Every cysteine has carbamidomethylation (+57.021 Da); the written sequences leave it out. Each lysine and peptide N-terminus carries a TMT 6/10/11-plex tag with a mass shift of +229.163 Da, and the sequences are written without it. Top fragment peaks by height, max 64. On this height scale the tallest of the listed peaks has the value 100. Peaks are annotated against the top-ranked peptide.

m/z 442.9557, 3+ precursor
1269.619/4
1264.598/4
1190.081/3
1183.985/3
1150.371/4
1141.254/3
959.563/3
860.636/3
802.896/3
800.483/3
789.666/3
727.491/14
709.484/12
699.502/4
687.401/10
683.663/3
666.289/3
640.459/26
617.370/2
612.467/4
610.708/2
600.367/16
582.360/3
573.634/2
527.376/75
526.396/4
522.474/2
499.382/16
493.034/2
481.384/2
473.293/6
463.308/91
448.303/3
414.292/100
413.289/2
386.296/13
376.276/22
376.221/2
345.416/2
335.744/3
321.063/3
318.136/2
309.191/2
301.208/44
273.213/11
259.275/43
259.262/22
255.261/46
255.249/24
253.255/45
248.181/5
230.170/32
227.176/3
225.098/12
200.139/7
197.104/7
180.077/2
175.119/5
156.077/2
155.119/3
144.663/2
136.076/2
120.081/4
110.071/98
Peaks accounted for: 376.276 -> y1; 463.308 -> y2; 600.367 -> y3; 687.401 -> y4; 800.483 -> y5; 301.208 -> b1; 414.292 -> b2; 527.376 -> b3; 640.459 -> b4; 727.491 -> b5; 582.360 -> y3-H2O; 709.484 -> b5-H2O; 273.213 -> a1; 386.296 -> a2; 499.382 -> a3; 612.467 -> a4; 699.502 -> a5; 197.104 -> internal SH-CO; 225.098 -> internal SH; 227.176 -> internal LI; 110.071 -> imm(H); 230.170 -> cleaved tag
ID: ALILSHSK - secure, 99%
Monoisotopic mass: 1325.8437 Da; Error: +1.2 ppm; Intensity explained: 68%; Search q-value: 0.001; Organism: Mytilus galloprovincialis; Precursor neutral mass: 1325.845 Da

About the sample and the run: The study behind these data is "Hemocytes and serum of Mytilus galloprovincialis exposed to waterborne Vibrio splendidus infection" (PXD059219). The sample derives from Mytilus galloprovincialis. Experimental condition: run type: fraction series; material: hemocytes; tmt mix: 5 control and 5 Vibrio splendidus infected pools; fraction: high pH fraction 8. The protein sample was treated with trypsin for digestion. Instrument = LTQ Orbitrap Elite.